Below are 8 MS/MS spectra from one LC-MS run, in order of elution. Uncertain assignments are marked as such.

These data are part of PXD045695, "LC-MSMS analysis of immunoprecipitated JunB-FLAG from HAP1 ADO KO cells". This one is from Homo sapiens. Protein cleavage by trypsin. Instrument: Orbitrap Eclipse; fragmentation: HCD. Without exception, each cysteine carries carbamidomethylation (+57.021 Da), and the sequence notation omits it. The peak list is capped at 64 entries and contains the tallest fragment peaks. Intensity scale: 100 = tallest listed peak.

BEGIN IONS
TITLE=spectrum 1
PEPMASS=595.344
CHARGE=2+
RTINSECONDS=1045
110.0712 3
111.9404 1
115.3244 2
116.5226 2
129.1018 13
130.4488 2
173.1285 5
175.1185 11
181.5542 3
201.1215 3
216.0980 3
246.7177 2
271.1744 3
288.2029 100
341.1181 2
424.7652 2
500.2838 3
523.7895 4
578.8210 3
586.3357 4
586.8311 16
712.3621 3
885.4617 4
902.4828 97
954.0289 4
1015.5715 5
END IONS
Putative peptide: KNKYRPDLR (90%)
Species: Homo sapiens
Labelled peaks:
175.1185 y(1)
271.1744 y(2)-NH3
288.2029 y(2)
500.2838 y(4)
586.3357 p-H2O^2
586.8311 p-NH3^2
885.4617 b(7)-NH3
902.4828 b(7)
1015.5715 b(8)

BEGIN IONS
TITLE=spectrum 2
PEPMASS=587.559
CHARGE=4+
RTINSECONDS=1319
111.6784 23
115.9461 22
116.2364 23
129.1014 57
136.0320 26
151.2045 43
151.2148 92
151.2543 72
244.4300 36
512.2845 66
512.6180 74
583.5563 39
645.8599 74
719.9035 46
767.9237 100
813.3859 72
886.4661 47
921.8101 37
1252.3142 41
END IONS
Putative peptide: KQEQANNPFYIKSSPSPQKR (60%)
Labelled peaks:
512.2845 y(13)^3
512.6180 y(13)^3 M+1
645.8599 y(11)^2
767.9237 y(13)^2
813.3859 b(7)

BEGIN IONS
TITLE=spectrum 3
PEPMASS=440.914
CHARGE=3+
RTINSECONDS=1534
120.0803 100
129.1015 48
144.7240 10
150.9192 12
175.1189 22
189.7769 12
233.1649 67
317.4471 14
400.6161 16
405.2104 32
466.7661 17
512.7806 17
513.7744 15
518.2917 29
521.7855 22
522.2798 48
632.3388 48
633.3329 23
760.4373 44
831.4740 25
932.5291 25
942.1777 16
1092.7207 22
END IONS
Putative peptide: FLQTAKNITER (99%)
Species: Homo sapiens
Labelled peaks:
120.0803 imm. F
175.1189 y(1)
233.1649 a(2)
405.2104 y(3)
466.7661 y(8)^2
518.2917 y(4)
521.7855 y(9)-H2O^2
522.2798 y(9)-NH3^2
632.3388 y(5)
760.4373 y(6)
831.4740 y(7)
932.5291 y(8)

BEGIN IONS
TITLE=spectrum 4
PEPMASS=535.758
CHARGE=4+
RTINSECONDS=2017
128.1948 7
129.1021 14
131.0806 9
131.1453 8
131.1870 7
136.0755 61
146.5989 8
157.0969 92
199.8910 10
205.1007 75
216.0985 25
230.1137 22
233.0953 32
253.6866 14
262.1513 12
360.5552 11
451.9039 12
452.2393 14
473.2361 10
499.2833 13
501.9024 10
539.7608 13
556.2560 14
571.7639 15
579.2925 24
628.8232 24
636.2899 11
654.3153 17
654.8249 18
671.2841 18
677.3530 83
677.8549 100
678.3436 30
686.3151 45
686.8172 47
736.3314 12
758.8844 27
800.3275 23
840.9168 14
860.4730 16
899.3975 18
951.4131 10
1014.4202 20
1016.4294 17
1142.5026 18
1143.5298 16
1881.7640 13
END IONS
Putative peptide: SQSASYYPVCHSKLDLER (90%)
Species: Homo sapiens
Labelled peaks:
136.0755 imm. Y
216.0985 b(2)
451.9039 y(11)^3
452.2393 y(11)^3 M+1
579.2925 y(9)^2
628.8232 y(10)^2
677.3530 y(11)^2
677.8549 y(11)^2 M+1
758.8844 y(12)^2
Likely co-fragmented peptide: TMTQKDVEDM[+15.9949]FSR/3 at m/z 535.24, with b(2) 233.0953, y(2) 262.1513, y(4) 556.2560, y(5) 671.2841, y(6) 800.3275, y(7) 899.3975, y(8) 1014.4202

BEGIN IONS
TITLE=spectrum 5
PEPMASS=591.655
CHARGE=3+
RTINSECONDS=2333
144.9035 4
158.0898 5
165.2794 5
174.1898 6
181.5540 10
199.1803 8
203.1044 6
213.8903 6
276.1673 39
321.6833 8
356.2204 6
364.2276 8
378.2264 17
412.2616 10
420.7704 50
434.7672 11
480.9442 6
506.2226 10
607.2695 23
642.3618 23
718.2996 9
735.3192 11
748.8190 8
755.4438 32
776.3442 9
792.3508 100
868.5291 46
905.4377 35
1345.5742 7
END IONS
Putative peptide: RKEIDLLLGQTDDTR (99%)
Species: Homo sapiens
Labelled peaks:
276.1673 y(2)
321.6833 b(5)^2
378.2264 b(6)^2
434.7672 b(7)^2
506.2226 y(4)
607.2695 y(5)
642.3618 b(5)
718.2996 y(6)-NH3
755.4438 b(6)
792.3508 y(7)
868.5291 b(7)
905.4377 y(8)

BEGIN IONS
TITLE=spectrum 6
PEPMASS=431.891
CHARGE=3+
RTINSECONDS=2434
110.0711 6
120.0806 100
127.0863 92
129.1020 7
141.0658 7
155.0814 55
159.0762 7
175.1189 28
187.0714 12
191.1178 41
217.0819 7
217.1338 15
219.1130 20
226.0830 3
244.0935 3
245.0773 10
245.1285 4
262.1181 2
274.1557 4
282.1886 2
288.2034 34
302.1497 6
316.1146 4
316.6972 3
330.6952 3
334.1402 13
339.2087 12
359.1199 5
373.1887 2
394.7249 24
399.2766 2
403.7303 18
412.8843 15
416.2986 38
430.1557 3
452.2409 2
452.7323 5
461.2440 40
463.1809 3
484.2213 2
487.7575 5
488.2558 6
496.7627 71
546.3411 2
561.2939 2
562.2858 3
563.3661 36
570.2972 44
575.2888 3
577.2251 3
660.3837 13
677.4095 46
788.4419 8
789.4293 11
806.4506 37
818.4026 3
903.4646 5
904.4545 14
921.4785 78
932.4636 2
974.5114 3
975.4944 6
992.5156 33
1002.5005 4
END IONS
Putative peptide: GPFADENFKLR (99%)
Species: Homo sapiens
Labelled peaks:
120.0806 imm. F
127.0863 a(2)
155.0814 b(2)
159.0762 int(AD-CO)
175.1189 y(1)
187.0714 int(AD)
191.1178 int(FA-CO)
217.0819 int(DE-CO)
217.1338 int(PF-CO)
219.1130 int(FA)
226.0830 int(EN-H2O)
244.0935 int(EN)
245.0773 int(DE)
245.1285 int(PF)
262.1181 int(NF)
274.1557 a(3)
282.1886 y(4)^2
288.2034 y(2)
302.1497 b(3)
316.1146 int(ADE)
330.6952 y(5)-NH3^2
334.1402 int(FAD)
339.2087 y(5)^2
359.1199 int(DEN)
373.1887 b(4)
394.7249 y(6)-H2O^2
399.2766 y(3)-NH3
403.7303 y(6)^2
412.8843 y(10)^3
416.2986 y(3)
430.1557 int(ADEN)
452.2409 y(7)-H2O^2
452.7323 y(7)-NH3^2
461.2440 y(7)^2
463.1809 int(FADE)
487.7575 y(8)-H2O^2
488.2558 y(8)-H2O^2 M+1
496.7627 y(8)^2
546.3411 y(4)-NH3
561.2939 y(9)-H2O^2
563.3661 y(4)
570.2972 y(9)^2
660.3837 y(5)-NH3
677.4095 y(5)
788.4419 y(6)-H2O
789.4293 y(6)-NH3
806.4506 y(6)
903.4646 y(7)-H2O
904.4545 y(7)-NH3
921.4785 y(7)
974.5114 y(8)-H2O
975.4944 y(8)-NH3
992.5156 y(8)

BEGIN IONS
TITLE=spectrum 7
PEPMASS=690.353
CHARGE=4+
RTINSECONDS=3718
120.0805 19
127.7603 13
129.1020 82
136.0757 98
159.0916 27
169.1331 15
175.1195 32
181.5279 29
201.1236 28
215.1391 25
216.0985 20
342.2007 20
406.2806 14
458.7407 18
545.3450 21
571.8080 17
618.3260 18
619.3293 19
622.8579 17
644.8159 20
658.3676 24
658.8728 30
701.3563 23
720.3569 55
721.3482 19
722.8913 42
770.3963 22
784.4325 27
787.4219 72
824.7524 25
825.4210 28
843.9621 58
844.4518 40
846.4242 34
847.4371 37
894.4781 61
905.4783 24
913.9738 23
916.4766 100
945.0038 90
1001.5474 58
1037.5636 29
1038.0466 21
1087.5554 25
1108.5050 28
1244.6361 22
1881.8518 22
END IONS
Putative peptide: QKEVNENFAIDLIAEQPVSEVETR (90%)
Species: Homo sapiens
Labelled peaks:
120.0805 b(2)-H2O^2
175.1195 y(1)
458.7407 y(8)^2
644.8159 b(11)^2
701.3563 b(12)^2
720.3569 y(6)
916.4766 y(8)
1244.6361 y(11)

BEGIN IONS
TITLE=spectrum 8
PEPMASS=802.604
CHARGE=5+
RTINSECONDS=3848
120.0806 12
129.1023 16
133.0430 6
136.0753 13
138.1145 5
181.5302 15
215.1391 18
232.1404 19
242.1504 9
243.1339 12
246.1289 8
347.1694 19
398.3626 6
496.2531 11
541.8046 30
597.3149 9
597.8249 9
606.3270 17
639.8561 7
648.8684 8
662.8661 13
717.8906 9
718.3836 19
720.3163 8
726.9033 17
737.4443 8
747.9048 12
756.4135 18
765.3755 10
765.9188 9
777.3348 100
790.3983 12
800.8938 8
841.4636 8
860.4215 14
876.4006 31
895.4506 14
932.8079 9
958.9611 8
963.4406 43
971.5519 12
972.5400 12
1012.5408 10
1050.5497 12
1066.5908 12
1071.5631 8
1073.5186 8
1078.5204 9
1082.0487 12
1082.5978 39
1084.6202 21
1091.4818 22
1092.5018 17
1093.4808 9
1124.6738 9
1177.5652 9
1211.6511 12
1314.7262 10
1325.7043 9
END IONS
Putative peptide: AACYTKLLEFQLALKDCEECIQLEPTFIKGYTR (90%)
Species: Homo sapiens
Labelled peaks:
120.0806 imm. F
133.0430 imm. C(cam)
136.0753 imm. Y
496.2531 y(4)
541.8046 y(9)^2
597.3149 y(10)-H2O^2
606.3270 y(10)^2
662.8661 y(11)^2
717.8906 y(12)-H2O^2
718.3836 y(12)-NH3^2
726.9033 y(12)^2
737.4443 y(6)
790.3983 b(7)-H2O
895.4506 y(22)^3
1050.5497 b(9)
1082.5978 y(9)
1211.6511 y(10)
Likely co-fragmented peptide: ELSGTIKEILGTAQSVGCNVDGR/3 at m/z 802.08, with y(2) 232.1404, b(2) 243.1339, y(3) 347.1694, y(6) 720.3163, y(7) 777.3348, y(8) 876.4006, y(9) 963.4406